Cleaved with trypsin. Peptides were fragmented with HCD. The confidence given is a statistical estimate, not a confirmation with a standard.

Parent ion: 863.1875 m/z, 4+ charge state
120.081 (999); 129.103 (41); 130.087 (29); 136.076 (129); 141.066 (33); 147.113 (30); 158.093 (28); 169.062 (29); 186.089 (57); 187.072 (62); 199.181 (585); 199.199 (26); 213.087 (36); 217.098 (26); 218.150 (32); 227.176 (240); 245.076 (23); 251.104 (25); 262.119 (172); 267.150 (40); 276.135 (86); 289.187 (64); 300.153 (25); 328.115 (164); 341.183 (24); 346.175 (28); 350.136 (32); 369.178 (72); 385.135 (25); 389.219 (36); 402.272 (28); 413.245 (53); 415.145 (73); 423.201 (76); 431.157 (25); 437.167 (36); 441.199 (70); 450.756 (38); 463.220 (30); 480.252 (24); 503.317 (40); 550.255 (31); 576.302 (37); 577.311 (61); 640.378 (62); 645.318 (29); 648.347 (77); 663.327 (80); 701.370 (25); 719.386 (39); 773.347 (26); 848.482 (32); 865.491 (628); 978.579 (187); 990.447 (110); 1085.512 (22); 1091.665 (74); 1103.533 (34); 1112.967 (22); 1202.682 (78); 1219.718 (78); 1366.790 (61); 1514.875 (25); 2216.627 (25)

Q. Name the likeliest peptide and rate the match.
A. {"LIADYSPDDIFNADETGVFFQLLPQHTLAAK": 0.99}

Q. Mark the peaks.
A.
120.081: imm F
865.491: y8
199.181: a2
227.176: b2
978.579: y9
262.119: int. FN
328.115: int. PDD
136.076: imm Y
990.447: b9
276.135: int. FQ
663.327: b6
1219.718: y11
1202.682: y11-NH3
648.347: int. PQHTLA
423.201: int. FFQ
1091.665: y10
415.145: int. SPDD
441.199: int. PDDI
289.187: y3
187.072: int. AD
640.378: y6
1366.790: y12
577.311: int. PQHTL
186.089: int. NA
413.245: b4
129.103: y1-H2O
503.317: y5
576.302: b5
389.219: int. FQL
437.167: int. ADYS
213.087: int. PD
1103.533: b10
350.136: int. ADY
218.150: y2
463.220: int. IADY
147.113: y1
130.087: y1-NH3
645.318: b6-H2O
402.272: y4
158.093: int. NA-CO
251.104: int. YS
245.076: int. DE
1085.512: b10-H2O

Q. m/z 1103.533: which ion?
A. At m/z 1103.533 the ion is b10, which denotes the first 10 residues (LIADYSPDDI), charge 1+.

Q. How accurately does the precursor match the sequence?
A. +0.5 ppm, based on a calculated m/z of 863.1870.

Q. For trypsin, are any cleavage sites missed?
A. None present.